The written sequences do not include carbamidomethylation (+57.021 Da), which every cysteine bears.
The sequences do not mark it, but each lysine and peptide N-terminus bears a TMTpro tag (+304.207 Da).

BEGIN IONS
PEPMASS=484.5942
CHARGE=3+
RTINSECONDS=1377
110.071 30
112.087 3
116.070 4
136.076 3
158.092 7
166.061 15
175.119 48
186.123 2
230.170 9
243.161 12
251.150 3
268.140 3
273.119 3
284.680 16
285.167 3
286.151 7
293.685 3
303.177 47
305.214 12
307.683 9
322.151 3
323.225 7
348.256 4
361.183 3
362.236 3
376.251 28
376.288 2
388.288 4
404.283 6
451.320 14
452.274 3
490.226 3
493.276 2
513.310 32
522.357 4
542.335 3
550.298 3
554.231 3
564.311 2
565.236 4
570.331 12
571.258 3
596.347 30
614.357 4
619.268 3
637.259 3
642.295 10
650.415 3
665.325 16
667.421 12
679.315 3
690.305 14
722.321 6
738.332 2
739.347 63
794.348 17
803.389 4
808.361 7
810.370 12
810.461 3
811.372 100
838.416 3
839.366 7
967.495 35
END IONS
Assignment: AHTVPAH[+15.9949]QDR
Confidence: moderate, 70%
Annotation: 110.071 = immonium H | 112.087 = immonium R-NH3 | 158.092 = y1-NH3 | 175.119 = y1 | 273.119 = y2-NH3 | 305.214 = cleaved tag | 307.683 = b3²⁺ | 322.151 = internal PAH[+15.9949] | 348.256 = a1 | 376.251 = b1 | 513.310 = b2 | 554.231 = y4-NH3 | 565.236 = internal PAH[+15.9949]QD | 571.258 = y4 | 596.347 = b3-H2O | 614.357 = b3 | 642.295 = y5 | 722.321 = y6-NH3 | 739.347 = y6 | 838.416 = y7

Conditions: The sample comes from Mus musculus. Recorded for this sample: material: chondrocytes; extract: total protein (unenriched); fraction: 06. Digestion of the proteins employed trypsin. MS instrument: Orbitrap Fusion Lumos.